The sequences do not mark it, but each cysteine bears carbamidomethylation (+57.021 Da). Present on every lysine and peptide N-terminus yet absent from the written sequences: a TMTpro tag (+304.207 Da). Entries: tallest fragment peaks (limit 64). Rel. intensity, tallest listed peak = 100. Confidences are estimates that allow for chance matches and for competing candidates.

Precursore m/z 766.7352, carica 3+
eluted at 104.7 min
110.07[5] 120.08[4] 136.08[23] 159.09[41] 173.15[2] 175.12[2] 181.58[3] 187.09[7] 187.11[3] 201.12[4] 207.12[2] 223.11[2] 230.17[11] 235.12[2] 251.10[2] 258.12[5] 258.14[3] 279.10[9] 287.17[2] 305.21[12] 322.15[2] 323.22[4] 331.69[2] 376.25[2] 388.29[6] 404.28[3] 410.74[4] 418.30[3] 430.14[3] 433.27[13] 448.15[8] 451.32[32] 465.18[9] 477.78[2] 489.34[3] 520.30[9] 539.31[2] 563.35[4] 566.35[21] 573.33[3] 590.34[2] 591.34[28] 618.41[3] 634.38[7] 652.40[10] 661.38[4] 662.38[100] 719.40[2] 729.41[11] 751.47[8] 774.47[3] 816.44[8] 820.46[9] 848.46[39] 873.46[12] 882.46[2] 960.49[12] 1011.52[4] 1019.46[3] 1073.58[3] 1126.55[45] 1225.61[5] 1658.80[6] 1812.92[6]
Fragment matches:
| m/z | ion |
|---|---|
| 136.08 | imm Y |
| 159.09 | imm W |
| 201.12 | internal-LS |
| 223.11 | internal-SY-CO |
| 251.10 | internal-SY |
| 258.12 | internal-AW |
| 258.14 | internal-LSG |
| 279.10 | internal-YD |
| 305.21 | whole tag |
| 433.27 | b1+ |
| 451.32 | y1+ |
| 465.18 | internal-WYD |
| 520.30 | b2+ |
| 563.35 | a3+ |
| 566.35 | y2+ |
| 573.33 | b3-H2O+ |
| 591.34 | b3+ |
| 634.38 | a4+ |
| 662.38 | b4+ |
| 729.41 | y3+ |
| 816.44 | y4+ |
| 820.46 | a5+ |
| 848.46 | b5+ |
| 873.46 | y5+ |
| 960.49 | y6+ |
| 1011.52 | b6+ |
| 1073.58 | y7+ |
| 1126.55 | b7+ |
| 1225.61 | b8+ |
Peptide call: QSAAWYDVLSGSYDK - very high
Mods: only the fixed ones; Formula: C92[13C]14H158N20[15N]4O32; Calculated mass: 2297.1825 Da; Protein: Collagen alpha-1(XI) chain (Col11a1, Q61245); Taxon: Mus musculus; Precursor neutral mass: 2297.184 Da; Termini: one end was not made by the enzyme

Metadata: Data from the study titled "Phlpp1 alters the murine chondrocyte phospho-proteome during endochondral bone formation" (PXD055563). Sample source (organism): Mus musculus. Recorded for this sample: material: chondrocytes; extract: total protein (unenriched); fraction: 09. The enzyme used for digestion was trypsin. These spectra were measured on Orbitrap Fusion Lumos.